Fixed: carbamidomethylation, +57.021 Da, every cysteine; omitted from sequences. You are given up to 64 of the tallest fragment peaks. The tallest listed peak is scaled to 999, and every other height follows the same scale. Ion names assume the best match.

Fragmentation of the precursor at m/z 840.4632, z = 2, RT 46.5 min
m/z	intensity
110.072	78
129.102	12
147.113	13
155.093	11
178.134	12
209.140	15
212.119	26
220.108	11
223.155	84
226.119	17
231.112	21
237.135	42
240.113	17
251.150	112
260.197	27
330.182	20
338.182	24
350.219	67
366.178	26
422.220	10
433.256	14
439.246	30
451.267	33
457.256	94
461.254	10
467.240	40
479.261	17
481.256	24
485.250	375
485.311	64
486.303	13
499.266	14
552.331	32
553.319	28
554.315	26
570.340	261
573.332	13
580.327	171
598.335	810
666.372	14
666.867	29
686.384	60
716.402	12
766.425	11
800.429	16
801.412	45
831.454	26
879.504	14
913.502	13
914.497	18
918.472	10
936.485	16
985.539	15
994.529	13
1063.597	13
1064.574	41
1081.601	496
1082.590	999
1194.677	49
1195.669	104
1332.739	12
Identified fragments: {"147.113": "y1", "260.197": "y2", "485.311": "y4", "686.384": "y6", "801.412": "y7", "914.497": "y8", "985.539": "y9", "1082.590": "y10", "1195.669": "y11", "1332.739": "y12", "666.867": "y12^2", "716.402": "y13^2", "485.250": "b4", "598.335": "b5", "766.425": "b7", "879.504": "b8", "994.529": "b9", "129.102": "y1-18", "1064.574": "y10-18", "231.112": "b2-18", "330.182": "b3-18", "467.240": "b4-18", "580.327": "b5-18", "457.256": "a4", "570.340": "a5", "831.454": "p-18^2", "209.140": "internal VH-28", "223.155": "internal HI-28", "226.119": "internal PQ", "237.135": "internal VH", "251.150": "internal HI", "338.182": "internal TVH", "350.219": "internal VHI", "451.267": "internal TVHI", "110.072": "imm H"}
Peptide: FTVHIPALN[+0.9840]NSPQLK
Confidence in the match: very high
PTMs: deamidation on N9; Backbone bonds with an ion: 11 of 14; Protein's organism: Homo sapiens; Measured neutral mass: 1678.912 Da

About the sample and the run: The sample analysed here came from Homo sapiens. Digest: trypsin. Ion dissociation was performed by HCD.